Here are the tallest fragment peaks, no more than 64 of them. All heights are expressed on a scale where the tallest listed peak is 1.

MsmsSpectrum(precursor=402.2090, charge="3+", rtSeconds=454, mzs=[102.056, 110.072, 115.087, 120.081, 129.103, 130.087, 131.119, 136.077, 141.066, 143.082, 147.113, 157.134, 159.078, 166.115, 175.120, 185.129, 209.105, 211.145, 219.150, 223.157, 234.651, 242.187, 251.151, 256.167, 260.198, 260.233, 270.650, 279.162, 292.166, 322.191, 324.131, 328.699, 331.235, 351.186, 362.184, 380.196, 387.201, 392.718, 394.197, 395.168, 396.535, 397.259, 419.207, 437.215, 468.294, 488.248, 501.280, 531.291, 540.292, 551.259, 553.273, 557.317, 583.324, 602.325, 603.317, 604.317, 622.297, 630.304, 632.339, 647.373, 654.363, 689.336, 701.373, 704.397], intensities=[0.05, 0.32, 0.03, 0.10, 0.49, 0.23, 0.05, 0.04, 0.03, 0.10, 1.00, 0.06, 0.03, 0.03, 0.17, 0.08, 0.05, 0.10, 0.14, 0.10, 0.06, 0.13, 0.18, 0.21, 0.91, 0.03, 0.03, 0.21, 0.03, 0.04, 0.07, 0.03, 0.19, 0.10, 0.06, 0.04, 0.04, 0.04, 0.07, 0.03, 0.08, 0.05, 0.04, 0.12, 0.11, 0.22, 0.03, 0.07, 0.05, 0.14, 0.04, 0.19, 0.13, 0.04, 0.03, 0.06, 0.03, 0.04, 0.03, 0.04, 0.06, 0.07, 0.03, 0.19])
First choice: HLEGNADAHIK, probability 99%
Calculated mass: 1203.5996 Da
Precursor mass error: +4.6 ppm
Share of listed intensity explained: 60%
Bonds covered: 9 of 10
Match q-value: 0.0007
Source protein: Secondary thiamine-phosphate synthase enzyme (SAMN02745219_03077, A0A1M6L7W2)
Location: 78-88
Neutral mass: 1203.605 Da
Matched peaks: Imm-E (102.06) | Imm-H (110.07) | y1-H2O (129.10) | y1-NH3 (130.09) | y1 (147.11) | internal AH (209.11) | a2 (223.16) | y4^2 (234.65) | y2-H2O (242.19) | b2 (251.15) | y2 (260.20) | y5^2 (292.17) | internal AHI (322.19) | internal DAH (324.13) | b3-H2O (362.18) | b3 (380.20) | internal ADAH (395.17) | prec-NH3^3 (396.54) | y3 (397.26) | b4-H2O (419.21) | b4 (437.22) | y4 (468.29) | b5 (551.26) | y5 (583.32) | b6 (622.30) | y6 (654.36)

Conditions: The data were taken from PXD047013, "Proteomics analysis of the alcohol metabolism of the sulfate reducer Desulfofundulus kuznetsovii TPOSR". The sample was sourced from Desulfofundulus sp. TPOSR. Sample conditions: strain: TPOSR (DSM 110707); genome: GCF_011393055.1; material: cells; treatment: methanol (20 mM) as electron donor; time: mid-exponential phase. The proteins underwent trypsin digestion. Instrument and fragmentation method: Orbitrap Exploris 480, HCD.